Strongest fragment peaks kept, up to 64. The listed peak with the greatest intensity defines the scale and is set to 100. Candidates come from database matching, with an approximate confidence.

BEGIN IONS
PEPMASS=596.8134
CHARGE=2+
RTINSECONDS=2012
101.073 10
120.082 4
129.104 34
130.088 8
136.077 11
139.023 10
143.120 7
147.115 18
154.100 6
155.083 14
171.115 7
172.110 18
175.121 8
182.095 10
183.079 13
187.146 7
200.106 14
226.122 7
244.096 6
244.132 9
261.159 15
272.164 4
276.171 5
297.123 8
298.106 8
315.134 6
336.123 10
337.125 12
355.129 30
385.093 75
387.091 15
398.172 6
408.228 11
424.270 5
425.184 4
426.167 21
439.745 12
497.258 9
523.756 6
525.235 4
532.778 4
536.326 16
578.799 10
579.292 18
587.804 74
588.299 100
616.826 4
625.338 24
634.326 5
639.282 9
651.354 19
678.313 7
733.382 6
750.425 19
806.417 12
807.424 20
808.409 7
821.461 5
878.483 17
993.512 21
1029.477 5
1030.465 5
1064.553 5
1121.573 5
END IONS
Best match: QADGAVDKFNK
Probability correct: 0.90
Modifications: none; Chemical formula: C51H81N15O18; Mass error: +20.0 ppm; Cleavages seen: 10 of 10; Measured neutral mass: 1191.612 Da; Specificity: one end was not made by the enzyme
Explained peaks: 101.073: a1 | 120.082: immonium F | 129.104: y1-18 | 130.088: y1-17 | 143.120: internal AV-28 | 147.115: y1 | 171.115: internal AV | 172.110: a2 | 182.095: b2-18 | 183.079: b2-17 | 200.106: b2 | 244.096: internal ADG | 244.132: y2-17 | 261.159: y2 | 297.123: b3-18 | 298.106: b3-17 | 315.134: b3 | 355.129: b4-17 | 408.228: y3 | 425.184: b5-18 | 426.167: b5-17 | 439.745: y8(2+) | 497.258: y9(2+) | 523.756: b10(2+) | 525.235: b6-17 | 532.778: y10(2+) | 536.326: y4 | 587.804: parent-18(2+) | 588.299: parent-17(2+) | 634.326: y5-17 | 639.282: b7-18 | 651.354: y5 | 750.425: y6 | 821.461: y7 | 878.483: y8 | 993.512: y9 | 1029.477: b10-17 | 1064.553: y10

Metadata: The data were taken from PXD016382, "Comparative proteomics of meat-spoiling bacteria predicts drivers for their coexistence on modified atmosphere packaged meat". Sample details: material: bacterial cells; medium: meat simulation medium; time: exponential growth phase. Digestion enzyme: trypsin. Peptides were fragmented with HCD and the spectra were recorded on Q Exactive HF-X.